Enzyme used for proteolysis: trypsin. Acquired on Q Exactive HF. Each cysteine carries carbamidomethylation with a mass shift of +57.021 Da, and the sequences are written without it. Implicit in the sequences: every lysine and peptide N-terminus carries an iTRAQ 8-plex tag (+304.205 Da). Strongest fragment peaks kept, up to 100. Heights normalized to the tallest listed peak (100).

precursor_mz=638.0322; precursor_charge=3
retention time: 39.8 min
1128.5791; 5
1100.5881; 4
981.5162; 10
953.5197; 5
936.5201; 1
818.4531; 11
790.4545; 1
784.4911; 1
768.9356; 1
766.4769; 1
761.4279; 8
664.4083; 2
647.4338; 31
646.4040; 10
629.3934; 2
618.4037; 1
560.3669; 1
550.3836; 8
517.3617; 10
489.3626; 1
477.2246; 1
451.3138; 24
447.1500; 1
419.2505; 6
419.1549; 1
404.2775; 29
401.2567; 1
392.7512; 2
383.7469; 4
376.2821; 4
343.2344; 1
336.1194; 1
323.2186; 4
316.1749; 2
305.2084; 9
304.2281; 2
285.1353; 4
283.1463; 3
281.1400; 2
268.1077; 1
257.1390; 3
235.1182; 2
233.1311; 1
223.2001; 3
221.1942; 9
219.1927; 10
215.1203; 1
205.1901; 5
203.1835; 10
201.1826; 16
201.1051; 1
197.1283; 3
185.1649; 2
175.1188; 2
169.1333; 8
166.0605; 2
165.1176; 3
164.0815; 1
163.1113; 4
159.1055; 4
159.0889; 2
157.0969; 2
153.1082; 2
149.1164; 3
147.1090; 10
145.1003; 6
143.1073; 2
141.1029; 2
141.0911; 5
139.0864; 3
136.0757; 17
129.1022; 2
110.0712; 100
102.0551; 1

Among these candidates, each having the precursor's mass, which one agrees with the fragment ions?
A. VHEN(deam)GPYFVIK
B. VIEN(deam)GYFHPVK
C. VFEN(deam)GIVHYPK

Result: B, VIEN(deam)GYFHPVK. Count the b and y ions that match: 2 for A, 12 for B and 2 for C.

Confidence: firm
Assigned peaks: 451.31 is y1; 550.38 is y2; 647.43 is y3; 784.49 is y4; 392.75 is y4(2+); 404.28 is b1; 517.36 is b2; 646.40 is b3; 761.43 is b4; 818.45 is b5; 981.52 is b6; 1128.58 is b7; 766.48 is y4-H2O; 376.28 is a1; 489.36 is a2; 618.40 is a3; 790.45 is a5; 953.52 is a6; 1100.59 is a7; 169.13 is int. PV-CO; 197.13 is int. PV; 235.12 is int. HP; 336.12 is int. N(deam)GY; 102.06 is imm(E); 110.07 is imm(H); 136.08 is imm(Y); 305.21 is tag ion